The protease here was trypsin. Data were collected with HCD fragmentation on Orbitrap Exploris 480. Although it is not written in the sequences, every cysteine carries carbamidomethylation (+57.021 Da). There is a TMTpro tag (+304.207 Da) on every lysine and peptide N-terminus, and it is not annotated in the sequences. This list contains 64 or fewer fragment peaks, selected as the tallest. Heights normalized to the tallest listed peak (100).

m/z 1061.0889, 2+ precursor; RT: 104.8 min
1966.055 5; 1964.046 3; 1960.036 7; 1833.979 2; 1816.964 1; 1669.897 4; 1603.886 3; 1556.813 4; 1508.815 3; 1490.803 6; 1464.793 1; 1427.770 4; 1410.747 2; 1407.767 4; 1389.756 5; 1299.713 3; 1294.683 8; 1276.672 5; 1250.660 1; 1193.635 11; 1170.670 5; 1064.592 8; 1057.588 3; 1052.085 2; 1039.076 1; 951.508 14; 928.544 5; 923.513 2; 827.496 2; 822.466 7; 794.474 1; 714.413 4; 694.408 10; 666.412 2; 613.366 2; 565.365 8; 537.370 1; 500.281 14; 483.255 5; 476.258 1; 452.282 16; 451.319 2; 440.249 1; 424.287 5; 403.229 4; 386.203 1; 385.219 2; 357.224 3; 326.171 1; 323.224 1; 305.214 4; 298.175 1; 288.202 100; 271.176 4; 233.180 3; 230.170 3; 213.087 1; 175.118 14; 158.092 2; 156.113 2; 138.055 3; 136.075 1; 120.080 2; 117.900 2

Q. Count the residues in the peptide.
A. Residues: 15.

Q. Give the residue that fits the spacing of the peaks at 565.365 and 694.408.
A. They sit 129.043 apart, and that matches glutamate (E) (residue mass 129.043).

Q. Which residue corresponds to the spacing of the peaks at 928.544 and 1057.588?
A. The spacing comes out at 129.044. That corresponds to glutamate (E), residue mass 129.043.

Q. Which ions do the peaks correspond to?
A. [(175.118, "y_1"), (288.202, "y_2"), (403.229, "y_3"), (500.281, "y_4"), (613.366, "y_5"), (714.413, "y_6"), (827.496, "y_7"), (928.544, "y_8"), (1057.588, "y_9"), (1170.670, "y_10"), (1299.713, "y_11"), (1427.770, "y_12"), (1556.813, "y_13"), (1669.897, "y_14"), (452.282, "b_1"), (565.365, "b_2"), (694.408, "b_3"), (822.466, "b_4"), (951.508, "b_5"), (1064.592, "b_6"), (1193.635, "b_7"), (1294.683, "b_8"), (1407.767, "b_9"), (1508.815, "b_10"), (1833.979, "b_13"), (158.092, "y_1-NH3"), (271.176, "y_2-NH3"), (385.219, "y_3-H2O"), (386.203, "y_3-NH3"), (483.255, "y_4-NH3"), (1410.747, "y_12-NH3"), (1276.672, "b_8-H2O"), (1389.756, "b_9-H2O"), (1490.803, "b_10-H2O"), (1603.886, "b_11-H2O"), (1816.964, "b_13-NH3"), (424.287, "a_1"), (537.370, "a_2"), (666.412, "a_3"), (794.474, "a_4"), (923.513, "a_5"), (1052.085, "precursor-H2O++"), (213.087, "internal PD"), (326.171, "internal IPD"), (120.080, "imm F"), (305.214, "cleaved tag")]

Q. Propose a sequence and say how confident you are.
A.
  FLEQELETITIPDLR	near certain

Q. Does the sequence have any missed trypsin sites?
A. There are none.

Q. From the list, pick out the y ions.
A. y1, y2, y3, y4, y5, y6, y7, y8, y9, y10, y11, y12, y13 and y14.

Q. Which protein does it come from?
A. Phospholipid transfer protein (PLTP, P55058), residues 41 to 55.

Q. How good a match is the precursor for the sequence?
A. The error is -2.7 ppm, given a calculated m/z of 1061.0918.